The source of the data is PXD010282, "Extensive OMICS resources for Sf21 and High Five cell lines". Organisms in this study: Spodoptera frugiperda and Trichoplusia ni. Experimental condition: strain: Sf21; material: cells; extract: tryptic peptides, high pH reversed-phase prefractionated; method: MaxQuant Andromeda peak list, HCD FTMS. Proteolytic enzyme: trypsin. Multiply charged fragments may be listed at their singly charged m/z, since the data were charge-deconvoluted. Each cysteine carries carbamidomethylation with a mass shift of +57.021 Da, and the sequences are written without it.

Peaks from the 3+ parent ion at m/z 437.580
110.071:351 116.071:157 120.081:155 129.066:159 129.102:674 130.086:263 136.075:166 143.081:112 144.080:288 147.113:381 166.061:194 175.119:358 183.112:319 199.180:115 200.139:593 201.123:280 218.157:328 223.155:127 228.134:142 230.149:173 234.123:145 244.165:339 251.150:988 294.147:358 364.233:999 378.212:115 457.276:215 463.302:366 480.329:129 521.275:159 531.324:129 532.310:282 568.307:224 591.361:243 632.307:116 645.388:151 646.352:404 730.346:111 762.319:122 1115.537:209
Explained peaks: 147.113: y1 +K; 294.147: y2 +M(ox); 521.275: y4 +NL; 251.150: b2 +IH; 364.233: b3 +L; 463.302: b4 +V; 591.361: b5 +Q; 129.102: y1-18; 130.086: y1-17; 230.149: y2-64; 457.276: y4-64; 632.307: y5-17; 223.155: a2; 110.071: imm(H)
Hits:
1. IHLVQAQNLM(ox)K [secure]
Modified residues: oxidation on M10
Theoretical neutral mass: 1309.7176 Da
Measured neutral mass: 1309.718 Da